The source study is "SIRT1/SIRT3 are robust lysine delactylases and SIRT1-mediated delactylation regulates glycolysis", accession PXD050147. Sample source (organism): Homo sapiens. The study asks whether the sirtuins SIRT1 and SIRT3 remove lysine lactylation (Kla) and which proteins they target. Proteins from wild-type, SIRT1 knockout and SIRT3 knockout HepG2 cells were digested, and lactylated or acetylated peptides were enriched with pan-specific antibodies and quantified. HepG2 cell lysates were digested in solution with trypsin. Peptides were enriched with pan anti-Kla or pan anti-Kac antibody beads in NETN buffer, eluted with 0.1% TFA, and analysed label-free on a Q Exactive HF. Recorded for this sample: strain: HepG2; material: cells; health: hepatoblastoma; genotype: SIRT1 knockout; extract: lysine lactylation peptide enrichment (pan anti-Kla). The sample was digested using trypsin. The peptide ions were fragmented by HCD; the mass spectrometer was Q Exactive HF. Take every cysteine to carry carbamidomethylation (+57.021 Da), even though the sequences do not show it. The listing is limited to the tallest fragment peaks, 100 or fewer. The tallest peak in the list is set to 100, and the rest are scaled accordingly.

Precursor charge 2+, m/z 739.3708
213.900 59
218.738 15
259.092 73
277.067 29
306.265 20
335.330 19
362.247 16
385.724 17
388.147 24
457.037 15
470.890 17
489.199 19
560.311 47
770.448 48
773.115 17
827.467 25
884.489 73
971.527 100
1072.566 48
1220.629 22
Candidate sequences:
1) EEFTSGGPLGQK(lac)R [probable]
Calculated mass: 1476.7209 Da | Cleavages seen: 7 of 12
Matched peaks:
ion	m/z
b2	259.092
y6(2+)	385.724
b3-H2O	388.147
b4-H2O	489.199
y4	560.311
y6	770.448
y7	827.467
y8	884.489
y9	971.527
y10	1072.566